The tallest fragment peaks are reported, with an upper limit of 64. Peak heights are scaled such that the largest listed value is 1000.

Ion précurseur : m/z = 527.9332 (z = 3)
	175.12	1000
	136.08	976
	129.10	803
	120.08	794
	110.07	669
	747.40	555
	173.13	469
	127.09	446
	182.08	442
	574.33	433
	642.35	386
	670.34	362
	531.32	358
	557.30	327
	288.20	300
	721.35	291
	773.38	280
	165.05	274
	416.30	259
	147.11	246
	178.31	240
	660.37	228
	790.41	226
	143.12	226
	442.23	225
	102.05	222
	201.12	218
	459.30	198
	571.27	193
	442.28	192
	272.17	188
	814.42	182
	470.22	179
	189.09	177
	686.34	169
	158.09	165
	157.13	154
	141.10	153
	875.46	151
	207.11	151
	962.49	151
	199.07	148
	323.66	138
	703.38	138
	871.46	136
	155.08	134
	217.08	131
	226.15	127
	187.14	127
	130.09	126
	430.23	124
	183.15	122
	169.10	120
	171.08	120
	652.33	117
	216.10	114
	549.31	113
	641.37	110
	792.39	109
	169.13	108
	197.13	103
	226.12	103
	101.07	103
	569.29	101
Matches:
#1 KVDSFSGASEDK[Carbamyl]LR: 90%
Modified residues: carbamylation on K12
Formula: C66H108N20O25
Theoretical neutral mass: 1580.7794 Da
Mass error: -1.1 ppm
Bonds covered: 8 of 13
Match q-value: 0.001
Neutral mass: 1580.778 Da
Order not shown by the fragments: K1-S4, F5-G7
Annotation: y1 175.12, Imm-F 120.08, y4 574.33, y4-NH3 557.30, y2 288.20, b7 721.35, y6-NH3 773.38, y6 790.41, Imm-E 102.05, y3 459.30, y3-NH3 442.28, y5-NH3 686.34, y1-NH3 158.09, b6-H2O²⁺ 323.66, y5 703.38, b4 430.23, int. SGA 216.10, b8 792.39

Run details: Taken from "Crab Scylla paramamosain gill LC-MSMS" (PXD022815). Material from Scylla paramamosain was analysed. Digestion: trypsin. Fragmentation was carried out by HCD, with Orbitrap Fusion Lumos as the instrument.